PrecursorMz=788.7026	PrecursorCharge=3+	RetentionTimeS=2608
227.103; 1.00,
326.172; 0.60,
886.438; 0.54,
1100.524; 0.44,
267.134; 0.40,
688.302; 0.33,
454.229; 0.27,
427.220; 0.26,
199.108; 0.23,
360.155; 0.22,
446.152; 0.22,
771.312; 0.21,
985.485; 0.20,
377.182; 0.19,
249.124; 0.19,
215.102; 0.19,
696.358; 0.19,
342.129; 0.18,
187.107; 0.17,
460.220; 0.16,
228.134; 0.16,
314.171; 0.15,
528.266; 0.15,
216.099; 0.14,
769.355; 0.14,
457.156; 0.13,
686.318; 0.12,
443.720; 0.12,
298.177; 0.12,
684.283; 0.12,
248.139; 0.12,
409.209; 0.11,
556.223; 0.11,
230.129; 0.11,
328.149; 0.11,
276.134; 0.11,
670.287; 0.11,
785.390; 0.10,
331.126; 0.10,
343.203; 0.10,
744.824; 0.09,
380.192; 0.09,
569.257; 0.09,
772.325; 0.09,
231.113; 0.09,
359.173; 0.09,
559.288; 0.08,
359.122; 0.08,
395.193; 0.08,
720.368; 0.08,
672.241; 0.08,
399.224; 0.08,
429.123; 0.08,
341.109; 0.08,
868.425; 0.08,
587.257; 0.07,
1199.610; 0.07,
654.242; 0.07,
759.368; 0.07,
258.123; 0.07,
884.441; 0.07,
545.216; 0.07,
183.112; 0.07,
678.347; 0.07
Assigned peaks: 326.172 -> int. PEV, 886.438 -> b8, 1100.524 -> b10, 267.134 -> y2, 688.302 -> b6, 454.229 -> int. PEVQ, 427.220 -> b4, 199.108 -> b2, 446.152 -> int. SQDD, 985.485 -> b9, 377.182 -> y3-H2O, 249.124 -> y2-H2O, 342.129 -> int. DPE, 460.220 -> int. VTC[+57.0215]V, 314.171 -> int. VVD, 528.266 -> b5, 769.355 -> b7-H2O, 457.156 -> int. DDPE, 686.318 -> int. PEVTC[+57.0215]V, 409.209 -> b4-H2O, 328.149 -> b3, 670.287 -> b6-H2O, 331.126 -> int. SQD, 359.173 -> int. C[+57.0215]VV, 359.122 -> int. QDD, 395.193 -> y3, 720.368 -> y6, 399.224 -> a4, 868.425 -> b8-H2O, 1199.610 -> b11
Sequence: TPEVTC[+57.0215]VVVDVSQDDPEVQFT
Estimated confidence: 0.99
Runners-up: none
Mods: carbamidomethylation on C6 | Mass error: +0.9 ppm | Precursor neutral mass: 2363.086 Da | Cleavage: one end was not made by the enzyme | Residues the ladder does not order: T1-P2, S12-D15, P16-V18, F20-T21

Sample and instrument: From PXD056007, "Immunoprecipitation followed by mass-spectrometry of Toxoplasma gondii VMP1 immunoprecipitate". Derived from Toxoplasma gondii RH. Experimental condition: strain: RH TIR1; material: tachyzoites grown in human foreskin fibroblasts; genotype: VMP1 auxin-inducible degron, HA-tagged; treatment: no auxin (IAA); time: 48 h post-infection; extract: anti-HA immunoprecipitate. Peptides were produced with trypsin as the protease. Instrument: Q Exactive HF (fragmentation by HCD).